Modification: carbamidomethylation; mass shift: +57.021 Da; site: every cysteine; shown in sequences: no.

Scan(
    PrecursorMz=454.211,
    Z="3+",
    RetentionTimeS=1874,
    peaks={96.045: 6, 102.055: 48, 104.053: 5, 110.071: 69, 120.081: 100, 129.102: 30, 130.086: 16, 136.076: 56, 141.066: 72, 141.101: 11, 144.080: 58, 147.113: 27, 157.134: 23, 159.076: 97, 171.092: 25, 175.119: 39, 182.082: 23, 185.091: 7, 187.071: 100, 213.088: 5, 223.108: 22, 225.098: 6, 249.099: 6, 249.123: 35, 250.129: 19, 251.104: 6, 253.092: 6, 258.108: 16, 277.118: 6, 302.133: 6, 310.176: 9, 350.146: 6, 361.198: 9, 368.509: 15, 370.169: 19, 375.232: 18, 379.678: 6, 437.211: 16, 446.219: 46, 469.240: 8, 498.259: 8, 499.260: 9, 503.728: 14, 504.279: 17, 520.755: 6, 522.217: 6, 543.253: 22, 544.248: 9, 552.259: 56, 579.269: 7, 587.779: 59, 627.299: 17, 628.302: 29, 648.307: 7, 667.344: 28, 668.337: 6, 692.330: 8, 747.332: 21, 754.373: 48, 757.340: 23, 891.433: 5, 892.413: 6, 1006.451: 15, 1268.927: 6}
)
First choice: GEAPDHSYESLR (prob. 0.99)
PTMs: none; Molecular formula: C57H85N17O22; Calculated monoisotopic mass: 1359.6055 Da; Source protein: Delta(3,5)-Delta(2,4)-dienoyl-CoA isomerase, mitochondrial (ECH1, Q13011); Protein's organism: Homo sapiens; Measured neutral mass: 1359.611 Da
Assignments: [(102.055, "immonium E"), (110.071, "immonium H"), (136.076, "immonium Y"), (159.076, "a(2)"), (175.119, "y(1)"), (185.091, "internal-PD-CO"), (187.071, "b(2)"), (213.088, "internal-PD"), (223.108, "internal-SY-CO"), (225.098, "internal-HS"), (251.104, "internal-SY"), (253.092, "internal-DH"), (258.108, "b(3)"), (350.146, "internal-PDH"), (368.509, "y(9)^3"), (375.232, "y(3)"), (437.211, "y(7)-H2O^2"), (446.219, "y(7)^2"), (503.728, "y(8)^2"), (504.279, "y(4)"), (543.253, "y(9)-H2O^2"), (552.259, "y(9)^2"), (579.269, "y(10)-NH3^2"), (587.779, "y(10)^2"), (667.344, "y(5)"), (754.373, "y(6)"), (891.433, "y(7)"), (1006.451, "y(8)")]

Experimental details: The biological source of the sample is Homo sapiens. Experimental condition: material: peripheral blood mononuclear cell nuclear extract; treatment: none (nuclear proteome); extract: nuclear extract, FASP digest; method: label-free, SAX fractionation; fraction: SAX pH 6. For these spectra the fragmentation method was HCD.